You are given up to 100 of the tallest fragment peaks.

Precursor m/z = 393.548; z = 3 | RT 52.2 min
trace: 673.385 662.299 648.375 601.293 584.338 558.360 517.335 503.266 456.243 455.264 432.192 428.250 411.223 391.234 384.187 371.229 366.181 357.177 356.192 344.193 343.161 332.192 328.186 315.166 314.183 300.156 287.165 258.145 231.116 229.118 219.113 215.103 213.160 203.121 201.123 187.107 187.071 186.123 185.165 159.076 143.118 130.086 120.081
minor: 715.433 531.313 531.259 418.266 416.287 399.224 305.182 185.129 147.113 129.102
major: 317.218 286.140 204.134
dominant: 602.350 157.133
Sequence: KGDMVMVITGK
Confidence in the match: almost certain, 99%
Calculated monoisotopic mass: 1177.6199 Da; Matched intensity: 23%; Cleavages seen: 8 of 10; Measured neutral mass: 1177.622 Da; Residues the ladder does not order: K1-G2, D3-M4
Peaks accounted for: y_1-H2O at 129.10 | y_1-NH3 at 130.09 | y_1 at 147.11 | b_2 at 186.12 | y_2-NH3 at 187.11 | y_4-NH3^2 at 201.12 | y_2 at 204.13 | y_3 at 305.18 | int(VITG) at 371.23 | y_4 at 418.27 | b_4 at 432.19 | a_5 at 503.27 | y_5 at 517.34 | b_5 at 531.26 | y_6 at 648.38 | b_6 at 662.30

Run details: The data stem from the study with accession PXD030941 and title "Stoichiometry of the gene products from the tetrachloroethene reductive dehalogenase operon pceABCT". Proteins were cut into peptides with trypsin. For these measurements the instrument was Orbitrap Exploris 480.